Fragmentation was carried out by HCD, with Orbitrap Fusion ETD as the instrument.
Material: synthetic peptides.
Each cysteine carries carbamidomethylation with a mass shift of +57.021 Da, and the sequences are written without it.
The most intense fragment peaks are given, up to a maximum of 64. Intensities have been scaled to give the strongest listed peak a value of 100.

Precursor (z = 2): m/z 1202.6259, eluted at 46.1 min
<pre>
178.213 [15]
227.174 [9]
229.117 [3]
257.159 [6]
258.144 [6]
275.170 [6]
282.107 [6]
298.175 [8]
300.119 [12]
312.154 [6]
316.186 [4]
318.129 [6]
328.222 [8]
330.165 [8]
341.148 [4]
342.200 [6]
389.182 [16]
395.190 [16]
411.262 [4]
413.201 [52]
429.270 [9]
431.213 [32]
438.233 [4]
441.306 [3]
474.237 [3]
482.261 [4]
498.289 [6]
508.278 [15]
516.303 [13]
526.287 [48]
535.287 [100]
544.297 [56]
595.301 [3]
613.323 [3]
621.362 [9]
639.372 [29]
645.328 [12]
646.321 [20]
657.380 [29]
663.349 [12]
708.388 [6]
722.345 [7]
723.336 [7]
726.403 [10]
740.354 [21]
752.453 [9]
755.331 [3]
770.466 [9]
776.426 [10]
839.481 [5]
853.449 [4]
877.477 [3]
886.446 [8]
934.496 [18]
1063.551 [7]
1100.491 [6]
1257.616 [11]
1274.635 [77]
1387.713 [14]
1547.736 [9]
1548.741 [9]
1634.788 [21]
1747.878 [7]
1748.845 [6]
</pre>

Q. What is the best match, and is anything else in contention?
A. IDTTIIISCLPNEGTLQPYQK - 0.99

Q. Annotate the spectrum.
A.
227.174	int. II
229.117	b2
257.159	y2-18
258.144	y2-17
275.170	y2
298.175	int. TTI-18
300.119	int. DTT-18
312.154	b3-18
316.186	int. TTI
318.129	int. DTT
328.222	int. TII
330.165	b3
341.148	int. PNE
389.182	int. QPY
413.201	b4-18
429.270	int. TTII
431.213	b4
438.233	y3
441.306	int. TIII
474.237	int. IISC
516.303	a5
526.287	b5-18
535.287	y4
544.297	b5
639.372	b6-18
646.321	y5-17
657.380	b6
663.349	y5
752.453	b7-18
770.466	b7
776.426	y6
839.481	b8-18
877.477	y7
934.496	y8
1063.551	y9
1257.616	y11-17
1274.635	y11
1387.713	y12
1547.736	y13
1548.741	y13 isotope
1634.788	y14
1747.878	y15

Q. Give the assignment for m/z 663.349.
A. The ion y5 accounts for m/z 663.349: the last 5 residues (QPYQK), charge 1+.

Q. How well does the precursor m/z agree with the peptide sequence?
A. The error is +0.7 ppm relative to the theoretical m/z of 1202.6251.

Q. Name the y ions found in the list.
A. y2, y3, y4, y5, y6, y7, y8, y9, y11, y12, y13, y14 and y15.

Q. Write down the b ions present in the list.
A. b2, b3, b4, b5, b6 and b7.